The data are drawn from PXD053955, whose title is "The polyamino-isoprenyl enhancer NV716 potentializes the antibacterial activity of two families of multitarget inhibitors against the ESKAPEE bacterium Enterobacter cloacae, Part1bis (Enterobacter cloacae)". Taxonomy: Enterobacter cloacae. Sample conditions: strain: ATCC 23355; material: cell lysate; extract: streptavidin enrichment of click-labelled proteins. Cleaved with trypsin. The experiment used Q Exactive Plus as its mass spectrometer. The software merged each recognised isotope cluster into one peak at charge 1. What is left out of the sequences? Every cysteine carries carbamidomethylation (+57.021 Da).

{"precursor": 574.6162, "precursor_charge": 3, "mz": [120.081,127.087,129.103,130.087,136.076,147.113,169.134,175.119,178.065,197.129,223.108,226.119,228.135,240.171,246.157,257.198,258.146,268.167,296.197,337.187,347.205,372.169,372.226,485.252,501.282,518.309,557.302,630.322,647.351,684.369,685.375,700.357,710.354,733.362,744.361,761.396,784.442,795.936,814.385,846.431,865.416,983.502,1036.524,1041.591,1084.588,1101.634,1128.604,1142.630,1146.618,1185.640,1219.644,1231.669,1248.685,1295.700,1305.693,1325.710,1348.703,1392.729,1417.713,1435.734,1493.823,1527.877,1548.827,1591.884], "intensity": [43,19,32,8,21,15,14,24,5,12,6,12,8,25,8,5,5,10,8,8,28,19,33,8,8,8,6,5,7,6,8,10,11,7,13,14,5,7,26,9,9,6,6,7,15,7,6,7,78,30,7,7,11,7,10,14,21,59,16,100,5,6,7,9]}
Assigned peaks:
175.119 → y1 +R
246.157 → y2 +A
347.205 → y3 +T
518.309 → y4 +K[+43.0058]
647.351 → y5 +E
761.396 → y6 +N
372.169 → b3 +YAH
485.252 → b4 +I
814.385 → b8
501.282 → y4-NH3
630.322 → y5-NH3
120.081 → immonium F
136.076 → immonium Y
Sequences that fit:
* YAHIGTGNFNEK[+43.0058]TAR | probable
Modifications: carbamylation on K12
Theoretical neutral mass: 1720.8281 Da
Explained intensity: 22%
Cleavages seen: 9 of 14
Measured neutral mass: 1720.827 Da
Order taken from the database: Y1-H3, G5-N8